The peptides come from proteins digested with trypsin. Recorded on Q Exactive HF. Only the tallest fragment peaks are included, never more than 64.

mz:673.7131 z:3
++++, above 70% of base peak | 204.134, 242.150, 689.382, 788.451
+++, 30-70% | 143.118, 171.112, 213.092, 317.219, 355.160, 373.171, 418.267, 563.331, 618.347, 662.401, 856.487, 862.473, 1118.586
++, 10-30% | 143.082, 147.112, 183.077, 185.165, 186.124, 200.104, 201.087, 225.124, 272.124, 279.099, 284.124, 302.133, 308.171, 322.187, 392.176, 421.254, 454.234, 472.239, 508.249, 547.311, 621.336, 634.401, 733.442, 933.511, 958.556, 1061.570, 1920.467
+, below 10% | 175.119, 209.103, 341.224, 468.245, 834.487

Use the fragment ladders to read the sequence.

For the precursor at m/z 673.7131 in charge state 3+, the neutral mass is 2018.117 Da.

y fragments, read from the C-terminus, starting with one water and one proton (19.018):
y1 147.112: +128.094 = K
y2 204.134: +57.022 = G
y3 317.219: +113.085 = L/I
y4 418.267: +101.048 = T
y5 547.311: +129.044 = E
y6 618.347: +71.036 = A
y7 689.382: +71.035 = A
y8 788.451: +99.069 = V
y10 958.556: +170.105 = maybe A + V, or G + L/I; order not shown
Step from the final y ion to the whole peptide (MH+): 1060.57 = an unassigned stretch

Start at 1.007 (a proton) and follow the b series from the N-terminus:
b2 242.150: +241.143 = maybe L/I + Q; order not shown
b? 563.331: +321.181 = an unassigned stretch
b? 662.401: +99.070 = V
b? 733.442: +71.041 = A
b? 862.473: +129.031 = E
b? 933.511: +71.038 = A
b? 1061.570: +128.059 = Q
b? 1118.586: +57.016 = G

Given the precursor mass, the b ion at 1118.586 and the y ion at 788.451 break bonds that are 113.10 apart: L/I

That gives <241.143><321.181>VAEAQGLVAAETLGK; these steps do not settle the rest. L = Leu or Ile.

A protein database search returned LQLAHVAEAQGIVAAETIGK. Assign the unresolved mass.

The gap of 241.143 is LQ, calculated 241.143.
The gap of 321.181 is LAH, calculated 321.180.
Peptide mass: 2018.116 Da (calculated).

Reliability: 99%
Identified fragments:
147.11 → y1+ +K
204.13 → y2+ +G
317.22 → y3+ +I
418.27 → y4+ +T
547.31 → y5+ +E
618.35 → y6+ +A
689.38 → y7+ +A
788.45 → y8+ +V
958.56 → y10+ +GI
242.15 → b2+ +LQ
563.33 → b5+ +LAH
662.40 → b6+ +V
733.44 → b7+ +A
862.47 → b8+ +E
933.51 → b9+ +A
1061.57 → b10+ +Q
1118.59 → b11+ +G
186.12 → y2-H2O+
225.12 → b2-NH3+
634.40 → a6+
834.49 → a8+
143.08 → AA internal
143.12 → VA-CO internal
171.11 → VA internal
183.08 → AE-H2O internal
200.10 → AQ internal
201.09 → AE internal
209.10 → AH internal
272.12 → AEA internal
284.12 → AET-H2O internal
302.13 → AET internal
308.17 → AHV internal
322.19 → LAH internal
373.17 → AAET internal
421.25 → LAHV internal